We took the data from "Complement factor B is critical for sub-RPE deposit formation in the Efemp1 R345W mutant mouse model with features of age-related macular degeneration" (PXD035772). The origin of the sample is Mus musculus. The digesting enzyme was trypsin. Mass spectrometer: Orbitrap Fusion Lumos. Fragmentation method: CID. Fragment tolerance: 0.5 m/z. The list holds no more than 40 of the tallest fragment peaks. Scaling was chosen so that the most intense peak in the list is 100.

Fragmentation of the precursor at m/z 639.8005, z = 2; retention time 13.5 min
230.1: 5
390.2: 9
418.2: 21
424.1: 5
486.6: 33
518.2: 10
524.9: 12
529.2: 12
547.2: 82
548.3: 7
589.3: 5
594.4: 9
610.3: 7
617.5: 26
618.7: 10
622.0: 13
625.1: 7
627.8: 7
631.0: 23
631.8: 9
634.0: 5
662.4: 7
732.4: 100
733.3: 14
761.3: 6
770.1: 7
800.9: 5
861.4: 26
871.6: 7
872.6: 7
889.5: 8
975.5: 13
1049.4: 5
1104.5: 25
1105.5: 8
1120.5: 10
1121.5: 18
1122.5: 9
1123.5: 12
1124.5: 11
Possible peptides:
* (+229.16)-C(+57.02)QVDENER [0.99]
Molecular formula: C47[13C]4H84N15[15N]O20S
Share of listed intensity explained: 65%
Bond coverage: 7 of 7
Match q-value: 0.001
From protein: Sodium/potassium/calcium exchanger 2 (Slc24a2, Q8BUN9)
Residues: 395-402
Taxon: Mus musculus
Order not fixed by the main ion series: none
Peak labels:
230.1: 5 n/a
390.2: 9 b1
418.2: 21 y3
424.1: 5 n/a
486.6: 33 n/a
518.2: 10 b2
524.9: 12 n/a
529.2: 12 y4-H2O
547.2: 82 y4
548.3: 7 y4 M+1
589.3: 5 a3
594.4: 9 n/a
610.3: 7 n/a
617.5: 26 b3
618.7: 10 n/a
622.0: 13 n/a
625.1: 7 n/a
627.8: 7 n/a
631.0: 23 prec-H2O 2+
631.8: 9 n/a
634.0: 5 n/a
662.4: 7 y5
732.4: 100 b4
733.3: 14 b4 M+1
761.3: 6 y6
770.1: 7 n/a
800.9: 5 n/a
861.4: 26 b5
871.6: 7 n/a
872.6: 7 n/a
889.5: 8 y7
975.5: 13 b6
1049.4: 5 n/a
1104.5: 25 b7
1105.5: 8 b7 M+1
1120.5: 10 n/a
1121.5: 18 n/a
1122.5: 9 n/a
1123.5: 12 n/a
1124.5: 11 n/a